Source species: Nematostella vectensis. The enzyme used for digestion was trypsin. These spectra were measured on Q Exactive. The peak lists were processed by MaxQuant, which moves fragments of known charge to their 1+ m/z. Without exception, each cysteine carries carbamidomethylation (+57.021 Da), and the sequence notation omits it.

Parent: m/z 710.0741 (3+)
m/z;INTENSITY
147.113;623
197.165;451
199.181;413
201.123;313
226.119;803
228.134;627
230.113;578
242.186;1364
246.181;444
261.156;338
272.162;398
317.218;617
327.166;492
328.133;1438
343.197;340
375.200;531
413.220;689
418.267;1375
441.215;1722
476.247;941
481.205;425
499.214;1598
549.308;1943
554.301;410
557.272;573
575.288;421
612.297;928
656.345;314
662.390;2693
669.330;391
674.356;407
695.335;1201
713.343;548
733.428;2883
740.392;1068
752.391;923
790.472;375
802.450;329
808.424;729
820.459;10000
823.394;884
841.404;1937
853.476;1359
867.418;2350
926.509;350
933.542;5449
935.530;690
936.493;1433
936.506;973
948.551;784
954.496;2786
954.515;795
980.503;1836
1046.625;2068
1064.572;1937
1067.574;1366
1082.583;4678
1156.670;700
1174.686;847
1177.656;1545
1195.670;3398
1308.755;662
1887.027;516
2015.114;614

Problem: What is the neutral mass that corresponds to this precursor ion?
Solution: That works out to 2127.200 Da: (m/z − 1.00728) × 3.

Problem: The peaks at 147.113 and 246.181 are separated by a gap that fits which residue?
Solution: A gap of 99.068 fits valine (V), residue mass 99.068.

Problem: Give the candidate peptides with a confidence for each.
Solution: KIPGATGDLTQLLSAIMTAVK
Posterior probability: 0.99
Lower-ranked matches: none close

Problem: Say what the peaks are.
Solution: [(147.113, "y1"), (201.123, "y4-17^2"), (226.119, "internal PGA"), (230.113, "internal TQ"), (242.186, "b2"), (246.181, "y2"), (272.162, "internal LSA"), (317.218, "y3"), (327.166, "internal PGAT"), (343.197, "internal LTQ"), (418.267, "y4"), (499.214, "internal PGATGD"), (549.308, "y5"), (662.390, "y6"), (733.428, "y7"), (740.392, "b8"), (802.450, "y8-18"), (820.459, "y8"), (853.476, "b9"), (933.542, "y9"), (936.506, "b10-18"), (1046.625, "y10"), (1064.572, "b11-18"), (1082.583, "b11"), (1156.670, "y11-18"), (1174.686, "y11"), (1177.656, "b12-18"), (1195.670, "b12"), (1308.755, "b13"), (1887.027, "y19")]

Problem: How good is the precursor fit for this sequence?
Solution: The theoretical m/z is 710.0731, which gives an error of +1.5 ppm.

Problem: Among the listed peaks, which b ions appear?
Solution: b2, b8, b9, b11, b12 and b13.

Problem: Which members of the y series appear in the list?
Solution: y1, y2, y3, y4, y5, y6, y7, y8, y9, y10, y11 and y19.

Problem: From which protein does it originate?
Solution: Fructose-1,6-bisphosphatase isozyme 2 (NEMVEDRAFT_v1g172491, A7SNH7), residues 19 to 39.